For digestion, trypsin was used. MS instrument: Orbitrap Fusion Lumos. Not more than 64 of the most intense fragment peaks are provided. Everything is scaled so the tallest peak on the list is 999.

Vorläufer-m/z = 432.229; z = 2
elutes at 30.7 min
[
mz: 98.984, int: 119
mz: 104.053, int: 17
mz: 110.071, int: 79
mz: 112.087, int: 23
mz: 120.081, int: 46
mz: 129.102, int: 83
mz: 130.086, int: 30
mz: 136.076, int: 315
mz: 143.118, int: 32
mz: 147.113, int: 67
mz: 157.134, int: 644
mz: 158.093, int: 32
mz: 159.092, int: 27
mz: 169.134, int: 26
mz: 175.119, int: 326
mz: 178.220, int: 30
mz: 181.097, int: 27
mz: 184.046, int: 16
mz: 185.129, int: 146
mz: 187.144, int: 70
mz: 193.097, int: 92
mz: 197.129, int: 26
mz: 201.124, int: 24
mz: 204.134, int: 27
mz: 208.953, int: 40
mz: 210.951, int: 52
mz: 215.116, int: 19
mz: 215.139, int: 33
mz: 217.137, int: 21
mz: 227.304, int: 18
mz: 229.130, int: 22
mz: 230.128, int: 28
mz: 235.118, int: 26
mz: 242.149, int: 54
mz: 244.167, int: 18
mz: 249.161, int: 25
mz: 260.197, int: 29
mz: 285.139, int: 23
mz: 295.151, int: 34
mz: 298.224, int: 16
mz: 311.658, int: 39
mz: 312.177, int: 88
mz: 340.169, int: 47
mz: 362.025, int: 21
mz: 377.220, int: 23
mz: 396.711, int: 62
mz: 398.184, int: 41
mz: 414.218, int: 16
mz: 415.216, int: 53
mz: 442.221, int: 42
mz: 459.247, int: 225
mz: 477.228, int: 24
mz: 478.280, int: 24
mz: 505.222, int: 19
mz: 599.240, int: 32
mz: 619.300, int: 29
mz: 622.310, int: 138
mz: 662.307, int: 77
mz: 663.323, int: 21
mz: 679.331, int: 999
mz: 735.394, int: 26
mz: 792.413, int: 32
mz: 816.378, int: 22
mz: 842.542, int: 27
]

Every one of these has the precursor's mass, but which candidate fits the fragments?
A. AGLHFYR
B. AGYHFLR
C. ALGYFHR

Chosen: C (ALGYFHR). Matching b and y ions: 7 for A, 4 for B and 11 for C.

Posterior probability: 99%
Annotated peaks:
imm H	110.071
imm R-17	112.087
imm F	120.081
imm Y	136.076
a2	157.134
y1-17	158.093
y1	175.119
b2	185.129
b3	242.149
y2-17	295.151
y4^2+	311.658
y2	312.177
y5^2+	340.169
y6^2+	396.711
y3-17	442.221
y3	459.247
internal GYFH	505.222
y4	622.310
y5-17	662.307
y5	679.331
y6	792.413